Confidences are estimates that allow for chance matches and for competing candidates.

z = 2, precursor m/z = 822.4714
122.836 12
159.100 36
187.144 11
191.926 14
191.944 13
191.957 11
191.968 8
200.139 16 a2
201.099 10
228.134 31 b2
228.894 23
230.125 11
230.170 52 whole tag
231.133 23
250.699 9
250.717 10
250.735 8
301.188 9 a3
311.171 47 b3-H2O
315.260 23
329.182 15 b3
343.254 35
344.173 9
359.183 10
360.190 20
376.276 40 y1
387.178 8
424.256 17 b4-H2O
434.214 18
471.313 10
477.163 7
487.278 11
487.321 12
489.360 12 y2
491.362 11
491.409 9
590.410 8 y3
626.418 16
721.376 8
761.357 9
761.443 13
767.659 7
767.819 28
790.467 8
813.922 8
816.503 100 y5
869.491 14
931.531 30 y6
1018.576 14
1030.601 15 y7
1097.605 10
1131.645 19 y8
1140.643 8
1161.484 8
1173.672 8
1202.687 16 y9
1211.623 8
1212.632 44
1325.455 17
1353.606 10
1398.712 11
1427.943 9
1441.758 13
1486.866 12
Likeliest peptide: NLTIATVDPETIK[+229.1629] (99%)
Molecular formula: C70[13C]4H127N16[15N]O24
Theoretical neutral mass: 1642.9344 Da
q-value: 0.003
Residues the ladder does not order: N1-L2, P9-E10

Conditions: The sample was obtained from Lacticaseibacillus rhamnosus. The sample: strain: BS-Pro-8 (KCTC 15876BP); material: bacterial vesicles (extracellular vesicles and cell-derived vesicles, pooled); method: TMT 6-plex, nano-LC C18, Orbitrap Exploris 480; tmt channels: extracellular vesicles and cell-derived vesicles. Protein cleavage by trypsin. The experiment used HCD for fragmentation.